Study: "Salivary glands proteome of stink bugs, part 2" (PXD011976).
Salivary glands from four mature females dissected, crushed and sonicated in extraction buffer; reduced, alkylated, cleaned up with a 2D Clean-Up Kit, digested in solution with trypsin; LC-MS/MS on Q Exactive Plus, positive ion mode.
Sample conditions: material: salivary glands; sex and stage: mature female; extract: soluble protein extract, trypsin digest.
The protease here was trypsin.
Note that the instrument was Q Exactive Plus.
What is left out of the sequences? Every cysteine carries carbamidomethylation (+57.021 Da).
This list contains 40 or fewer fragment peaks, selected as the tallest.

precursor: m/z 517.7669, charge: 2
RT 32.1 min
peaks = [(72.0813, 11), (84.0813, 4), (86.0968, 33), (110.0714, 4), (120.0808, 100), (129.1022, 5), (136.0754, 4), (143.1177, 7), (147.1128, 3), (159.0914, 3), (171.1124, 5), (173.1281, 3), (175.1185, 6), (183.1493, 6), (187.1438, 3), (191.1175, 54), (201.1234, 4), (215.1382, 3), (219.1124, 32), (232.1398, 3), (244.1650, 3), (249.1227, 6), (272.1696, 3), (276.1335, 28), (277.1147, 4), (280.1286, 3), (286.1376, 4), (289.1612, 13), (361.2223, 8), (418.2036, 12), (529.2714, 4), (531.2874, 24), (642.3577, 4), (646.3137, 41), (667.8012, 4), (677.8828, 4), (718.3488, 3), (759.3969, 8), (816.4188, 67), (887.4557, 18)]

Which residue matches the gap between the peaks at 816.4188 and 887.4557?
The gap equals 71.0369 and corresponds to alanine (A), which has a residue mass of 71.0371.

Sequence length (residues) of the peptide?
The peptide is 10 residues long.

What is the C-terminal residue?
Arginine, symbol R.

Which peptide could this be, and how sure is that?
1. FAGLDLEGGR - 0.99

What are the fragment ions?
86.0968: imm L/I | 120.0808: imm F | 143.1177: internal GL-CO | 171.1124: internal GL | 175.1185: y1 | 191.1175: a2 | 219.1124: b2 | 232.1398: y2 | 276.1335: b3 | 286.1376: internal GLD | 289.1612: y3 | 418.2036: y4 | 531.2874: y5 | 646.3137: y6 | 759.3969: y7 | 816.4188: y8 | 887.4557: y9

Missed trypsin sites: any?
Missed cleavages: none.

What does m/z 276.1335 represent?
The ion at m/z 276.1335 is b3, corresponding to the first 3 residues (FAG), charge 1+.

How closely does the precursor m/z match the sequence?
Against the calculated m/z of 517.7669, the error is 0.0 ppm.

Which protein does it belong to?
RNA helicase (NEZAVI_LOCUS8454, A0A9P0HBF6), residues 16 to 25.